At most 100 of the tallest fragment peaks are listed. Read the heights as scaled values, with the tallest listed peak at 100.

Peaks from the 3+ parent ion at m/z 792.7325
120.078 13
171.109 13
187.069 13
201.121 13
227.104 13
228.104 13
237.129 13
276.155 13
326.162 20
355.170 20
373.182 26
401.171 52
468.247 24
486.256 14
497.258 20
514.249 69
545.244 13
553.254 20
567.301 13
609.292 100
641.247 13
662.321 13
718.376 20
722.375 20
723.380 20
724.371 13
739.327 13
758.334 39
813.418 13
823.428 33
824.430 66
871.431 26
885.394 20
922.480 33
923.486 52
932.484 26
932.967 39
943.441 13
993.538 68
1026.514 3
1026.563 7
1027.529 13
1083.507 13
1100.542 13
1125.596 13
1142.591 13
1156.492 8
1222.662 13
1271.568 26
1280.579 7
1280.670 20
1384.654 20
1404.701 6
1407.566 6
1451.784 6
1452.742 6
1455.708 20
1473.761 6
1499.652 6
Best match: EGDVIPEVSTAGDIAVTLGEFEK (prob. 0.90)
Formula: C104H166N24O39; Backbone bonds with an ion: 9 of 22; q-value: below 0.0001; Precursor neutral mass: 2375.176 Da; Stretches of unproven order: E1-G2, D3-V4, P6-I14, G19-F21, E22-K23
Explained peaks:
b2: 187.069
y2: 276.155
b4: 401.171
a5: 486.256
y9 2+: 497.258
b5: 514.249
y5: 609.292
y6: 722.375
y7: 823.428
y8: 922.480
y9: 993.538

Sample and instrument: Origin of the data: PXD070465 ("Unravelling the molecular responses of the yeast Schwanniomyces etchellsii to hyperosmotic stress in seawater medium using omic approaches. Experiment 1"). Recorded for this sample: organism: Schwanniomyces etchellsii; strain: CECT 11406; material: yeast cells. The sample was digested using trypsin. The measurements were made on TripleTOF 6600+.